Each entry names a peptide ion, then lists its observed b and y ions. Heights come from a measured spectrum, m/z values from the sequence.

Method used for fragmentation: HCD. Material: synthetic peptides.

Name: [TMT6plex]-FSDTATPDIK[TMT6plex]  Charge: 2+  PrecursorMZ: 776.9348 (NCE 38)
<pre>
376.276   0.48 [y1]
377.239   0.23 [b1]
464.271   0.10 [b2]
489.360   1.00 [y2]
579.298   0.75 [b3]
604.387   0.06 [y3]
680.345   0.22 [b4]
701.440   0.75 [y4]
751.382   0.33 [b5]
802.487   0.16 [y5]
852.430   0.38 [b6]
873.524   0.09 [y6]
974.572   0.20 [y7]
1064.510   0.38 [b8]
1089.599   0.03 [y8]
1176.631   0.08 [y9]
1177.594   0.11 [b9]
</pre>

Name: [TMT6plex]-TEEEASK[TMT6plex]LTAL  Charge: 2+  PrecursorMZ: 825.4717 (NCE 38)
<pre>
331.218   0.26 [b1]
460.260   0.43 [b2]
589.303   0.31 [b3]
617.340   0.90 [b7(2+)]
673.882   0.88 [b8(2+)]
718.346   0.49 [b4]
724.406   1.00 [b9(2+)]
759.924   0.62 [b10(2+)]
774.529   0.11 [y5]
789.383   0.29 [b5]
861.561   0.21 [y6]
876.415   0.22 [b6]
932.598   0.24 [y7]
1061.640   0.12 [y8]
1190.683   0.21 [y9]
1319.726   0.18 [y10]
</pre>

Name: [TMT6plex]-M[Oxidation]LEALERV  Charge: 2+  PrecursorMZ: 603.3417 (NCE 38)
<pre>
118.086   0.11 [y1]
274.187   1.00 [y2]
377.206   0.28 [b1]
403.230   0.09 [y3]
415.243   0.04 [y7(2+)]
490.290   0.10 [b2]
516.314   0.09 [y4]
544.802   0.30 [b7(2+)]
587.351   0.72 [y5]
619.332   0.23 [b3]
690.369   0.36 [b4]
716.394   0.20 [y6]
803.453   0.17 [b5]
829.478   0.34 [y7]
932.496   0.11 [b6]
</pre>

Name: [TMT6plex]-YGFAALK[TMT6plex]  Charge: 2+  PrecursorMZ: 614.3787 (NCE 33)
<pre>
376.276   1.00 [y1]
393.234   0.93 [b1]
450.255   0.47 [b2]
489.360   0.56 [y2]
560.397   0.57 [y3]
597.323   0.62 [b3]
631.434   0.70 [y4]
668.361   0.55 [b4]
739.398   0.60 [b5]
778.502   0.22 [y5]
835.524   0.81 [y6]
852.482   0.36 [b6]
</pre>

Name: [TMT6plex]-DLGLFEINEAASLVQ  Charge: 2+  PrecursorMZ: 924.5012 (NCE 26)
<pre>
147.076   0.48 [y1]
246.145   0.93 [y2]
359.229   0.10 [y3]
446.261   0.17 [y4]
458.281   0.07 [b2]
515.303   0.03 [b3]
517.298   0.07 [y5]
588.335   0.03 [y6]
628.387   0.34 [b4]
775.455   0.38 [b5]
904.498   0.65 [b6]
1017.582   1.00 [b7]
1131.625   0.24 [b8]
1260.667   0.28 [b9]
1331.704   0.28 [b10]
1402.742   0.34 [b11]
1489.774   0.17 [b12]
1602.858   0.14 [b13]
1701.926   0.03 [b14]
</pre>

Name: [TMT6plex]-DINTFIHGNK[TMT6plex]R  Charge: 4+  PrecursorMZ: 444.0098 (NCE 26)
<pre>
175.119   0.02 [y1]
280.838   0.17 [y5(3+)]
318.533   0.09 [y6(3+)]
345.197   0.07 [b1]
352.224   0.23 [y4(2+)]
367.556   0.05 [y7(3+)]
401.238   0.06 [y8(3+)]
420.754   1.00 [y5(2+)]
439.253   0.04 [y9(3+)]
458.281   0.19 [b2]
477.296   1.00 [y6(2+)]
533.640   0.02 [b10(3+)]
535.795   0.01 [b7(2+)]
550.830   0.47 [y7(2+)]
572.324   0.29 [b3]
601.354   0.23 [y8(2+)]
658.375   0.02 [y9(2+)]
673.372   0.35 [b4]
820.440   0.14 [b5]
933.524   0.05 [b6]
</pre>

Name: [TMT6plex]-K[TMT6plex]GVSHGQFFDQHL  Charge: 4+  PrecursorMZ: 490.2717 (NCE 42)
<pre>
132.102   0.03 [y1]
269.161   0.35 [y2]
294.218   0.04 [b1(2+)]
322.728   0.13 [b2(2+)]
323.208   0.16 [b5(3+)]
342.215   0.13 [b6(3+)]
372.263   0.44 [b3(2+)]
384.901   0.30 [b7(3+)]
397.219   0.03 [y3]
415.779   1.00 [b4(2+)]
433.924   0.04 [b8(3+)]
484.308   0.28 [b5(2+)]
512.246   0.04 [y4]
512.819   0.41 [b6(2+)]
576.848   0.25 [b7(2+)]
587.428   0.03 [b1]
644.450   0.03 [b2]
650.382   0.04 [b8(2+)]
659.315   0.03 [y5]
743.518   0.04 [b3]
781.430   0.03 [b10(2+)]
806.383   0.01 [y6]
830.550   0.04 [b4]
</pre>

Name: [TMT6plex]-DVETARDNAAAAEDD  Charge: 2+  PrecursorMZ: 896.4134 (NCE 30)
<pre>
134.045   0.03 [y1]
249.072   0.07 [y2]
345.197   0.23 [b1]
378.114   0.03 [y3]
444.266   0.06 [b2]
449.151   0.03 [y4]
508.764   0.18 [b7(2+)]
520.189   0.03 [y5]
565.786   0.05 [b8(2+)]
573.308   0.11 [b3]
591.226   0.02 [y6]
601.304   0.05 [b9(2+)]
636.823   0.17 [b10(2+)]
672.341   0.27 [b11(2+)]
674.356   0.03 [b4]
707.860   0.21 [b12(2+)]
745.393   0.03 [b5]
772.381   0.42 [b13(2+)]
776.306   0.02 [y8]
829.895   1.00 [b14(2+)]
901.494   0.01 [b6]
1016.521   0.06 [b7]
1047.434   0.01 [y10]
1118.471   0.03 [y11]
1130.564   0.01 [b8]
1201.601   0.02 [b9]
1219.519   0.06 [y12]
1272.638   0.02 [b10]
1343.675   0.02 [b11]
1348.561   0.04 [y13]
1414.712   0.02 [b12]
1447.630   0.07 [y14]
</pre>

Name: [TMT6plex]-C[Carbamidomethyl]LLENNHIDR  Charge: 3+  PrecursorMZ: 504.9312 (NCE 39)
<pre>
175.119   0.79 [y1]
270.648   0.37 [y4(2+)]
290.146   0.33 [y2]
327.670   0.07 [y5(2+)]
384.691   0.05 [y6(2+)]
390.201   0.98 [b1]
403.230   0.68 [y3]
503.285   1.00 [b2]
505.754   0.01 [y8(2+)]
540.289   0.32 [y4]
555.782   0.02 [b7(2+)]
616.369   0.44 [b3]
654.332   0.13 [y5]
669.837   0.01 [b9(2+)]
745.412   0.27 [b4]
768.375   0.12 [y6]
859.455   0.15 [b5]
897.417   0.08 [y7]
973.497   0.09 [b6]
1010.501   0.03 [y8]
1123.585   0.02 [y9]
</pre>

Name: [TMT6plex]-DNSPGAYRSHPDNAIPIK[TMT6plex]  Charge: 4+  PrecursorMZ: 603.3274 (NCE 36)
<pre>
293.710   0.19 [y3(2+)]
345.197   0.03 [b1]
376.276   0.37 [y1]
438.884   0.02 [b10(3+)]
459.240   0.02 [b2]
489.360   0.15 [y2]
509.578   0.30 [b12(3+)]
545.778   0.03 [b8(2+)]
546.272   0.07 [b3]
547.592   0.64 [b13(3+)]
571.271   0.36 [b14(3+)]
586.413   1.00 [y3]
589.294   0.03 [b9(2+)]
643.325   0.01 [b4]
657.823   0.51 [b10(2+)]
699.497   0.02 [y4]
700.346   0.01 [b5]
763.863   0.07 [b12(2+)]
820.884   0.11 [b13(2+)]
856.403   0.10 [b14(2+)]
912.945   0.02 [b15(2+)]
</pre>

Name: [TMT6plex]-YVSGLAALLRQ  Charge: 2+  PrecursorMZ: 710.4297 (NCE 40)
<pre>
147.076   0.03 [y1]
303.178   0.15 [y2]
393.234   1.00 [b1]
416.262   0.11 [y3]
492.302   0.35 [b2]
514.317   0.02 [y10(2+)]
529.346   0.08 [y4]
579.334   0.14 [b3]
600.383   0.09 [y5]
636.355   0.41 [b4]
637.395   0.15 [b10(2+)]
671.420   0.12 [y6]
749.440   0.47 [b5]
784.504   0.05 [y7]
820.477   0.53 [b6]
841.525   0.15 [y8]
891.514   0.62 [b7]
928.557   0.40 [y9]
1004.598   0.18 [b8]
1027.626   0.38 [y10]
1117.682   0.04 [b9]
</pre>

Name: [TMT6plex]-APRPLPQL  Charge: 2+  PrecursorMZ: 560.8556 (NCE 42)
<pre>
132.102   0.06 [y1]
260.160   0.18 [y2]
301.207   0.96 [b1]
326.211   0.07 [b4(2+)]
357.213   1.00 [y3]
382.753   0.24 [b5(2+)]
398.260   0.04 [b2]
431.279   0.17 [b6(2+)]
470.297   0.04 [y4]
495.308   0.17 [b7(2+)]
554.361   0.08 [b3]
567.350   0.12 [y5]
651.414   0.04 [b4]
723.451   0.06 [y6]
764.498   0.08 [b5]
820.504   0.42 [y7]
</pre>

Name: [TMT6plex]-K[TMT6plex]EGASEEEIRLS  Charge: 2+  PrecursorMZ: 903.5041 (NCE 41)
<pre>
106.050   0.02 [y1]
219.134   0.07 [y2]
375.235   0.22 [y3]
488.319   0.96 [y4]
530.806   0.51 [b6(2+)]
587.428   0.46 [b1]
595.327   1.00 [b7(2+)]
617.362   0.31 [y5]
659.848   0.89 [b8(2+)]
746.404   0.23 [y6]
773.492   0.10 [b3]
794.441   0.16 [b10(2+)]
844.529   0.12 [b4]
875.447   0.07 [y7]
931.561   0.06 [b5]
962.479   0.06 [y8]
1033.516   0.14 [y9]
1060.604   0.16 [b6]
1090.537   0.28 [y10]
1189.646   0.17 [b7]
1219.580   0.08 [y11]
1318.689   0.18 [b8]
1431.773   0.05 [b9]
</pre>

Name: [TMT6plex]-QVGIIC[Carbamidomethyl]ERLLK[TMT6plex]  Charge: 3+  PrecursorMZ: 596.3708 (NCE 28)
<pre>
358.229   0.47 [b1]
376.276   0.71 [y1]
379.776   1.00 [y4(2+)]
444.297   0.09 [y5(2+)]
457.297   0.28 [b2]
489.360   0.48 [y2]
514.319   0.15 [b3]
580.855   0.18 [y7(2+)]
593.334   0.64 [b8(2+)]
602.444   0.64 [y3]
627.403   0.55 [b4]
649.876   0.14 [b9(2+)]
665.908   0.65 [y9(2+)]
715.442   0.97 [y10(2+)]
740.487   0.26 [b5]
1029.560   0.14 [b7]
</pre>